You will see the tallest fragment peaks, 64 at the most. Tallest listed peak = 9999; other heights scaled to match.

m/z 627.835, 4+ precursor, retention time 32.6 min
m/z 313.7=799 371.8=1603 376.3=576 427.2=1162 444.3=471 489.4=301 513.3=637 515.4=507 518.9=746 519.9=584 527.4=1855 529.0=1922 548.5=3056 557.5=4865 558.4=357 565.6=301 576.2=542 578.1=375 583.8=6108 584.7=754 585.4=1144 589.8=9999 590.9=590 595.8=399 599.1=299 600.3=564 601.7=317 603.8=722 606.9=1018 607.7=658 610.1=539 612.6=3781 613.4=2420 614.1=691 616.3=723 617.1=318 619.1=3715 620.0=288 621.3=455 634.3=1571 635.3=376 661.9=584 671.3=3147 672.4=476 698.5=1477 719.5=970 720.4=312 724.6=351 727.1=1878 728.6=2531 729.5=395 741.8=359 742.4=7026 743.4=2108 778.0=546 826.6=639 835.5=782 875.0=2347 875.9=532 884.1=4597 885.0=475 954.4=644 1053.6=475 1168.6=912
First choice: [TMT6plex]-VDINAPDVDVQGPDW[Dioxidation]HLK[TMT6plex]
Estimated probability: 0.85
Lower-ranked matches: another sequence or form, 0.15
Elemental formula: C106[13C]8H176N26[15N]2O35
Protein: Neuroblast differentiation-associated protein AHNAK (AHNAK, Q09666)
Observed mass: 2507.311 Da
Residues whose order the peaks leave open: V1-D2, I3-A5, P13-H16
Marked peaks: 371.8 is b5²⁺, 376.3 is y1, 444.3 is b2, 489.4 is y2, 527.4 is b8²⁺, 529.0 is y6²⁺, 589.8 is y13³⁺, 634.3 is b10²⁺, 671.3 is b4 or y9²⁺, 698.5 is b11²⁺, 719.5 is y10-H2O²⁺, 727.1 is b12²⁺, 728.6 is y10²⁺, 742.4 is b5, 743.4 is b5 13C, 778.0 is y11²⁺, 835.5 is y12²⁺, 875.0 is y13-H2O²⁺, 884.1 is y13²⁺, 954.4 is b7, 1053.6 is b8, 1168.6 is b9

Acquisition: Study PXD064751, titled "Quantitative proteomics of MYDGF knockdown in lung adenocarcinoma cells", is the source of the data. Taxonomy: Homo sapiens. enzyme=trypsin. The instrument was Orbitrap Fusion Lumos, and the fragmentation method was CID. MS2 resolution: low (0.5 m/z tolerance).